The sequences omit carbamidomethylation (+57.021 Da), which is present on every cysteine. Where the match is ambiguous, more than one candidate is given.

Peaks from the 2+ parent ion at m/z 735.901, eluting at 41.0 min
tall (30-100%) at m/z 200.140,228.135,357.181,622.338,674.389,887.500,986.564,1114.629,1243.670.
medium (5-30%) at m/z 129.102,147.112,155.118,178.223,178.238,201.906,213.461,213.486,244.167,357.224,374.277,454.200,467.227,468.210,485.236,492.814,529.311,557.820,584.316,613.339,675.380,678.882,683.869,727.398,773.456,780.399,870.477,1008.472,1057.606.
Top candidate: NLEGAVNVGGADVKK - secure
Formula: C62H107N19O22
Cleavages seen: 10 of 14
Protein match: Receptor-type tyrosine-protein phosphatase-like N (Ptprn, Q60673)
Protein's organism: Mus musculus
Stretches of unproven order: G9-D12, V13-K14
Fragment matches:
- 1114.63: y12
- 1243.67: y13
- 200.14: a2
- 887.50: y9
- 674.39: y7
- 228.14: b2
- 986.56: y10
- 622.34: y13^2
- 357.18: b3
- 773.46: y8
- 1057.61: y11
- 557.82: y12^2
- 485.24: b5
- 727.40: precursor-NH3^2
- 374.28: y3
- 613.34: y13-H2O^2
- 678.88: y14^2
- 468.21: b5-NH3
- 147.11: y1
- 780.40: b8-NH3
- 529.31: y11^2
- 467.23: b5-H2O
- 870.48: y9-NH3
- 129.10: y1-H2O
- 584.32: b6

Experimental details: This one is from Mus musculus. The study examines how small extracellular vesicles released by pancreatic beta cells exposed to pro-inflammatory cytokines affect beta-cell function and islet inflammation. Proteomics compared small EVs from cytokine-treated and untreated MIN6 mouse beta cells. Recorded for this sample: strain: MIN6; material: small extracellular vesicles from beta cells. Protein digestion was performed with trypsin. Peptides were fragmented with HCD and the spectra were recorded on Orbitrap Fusion Lumos.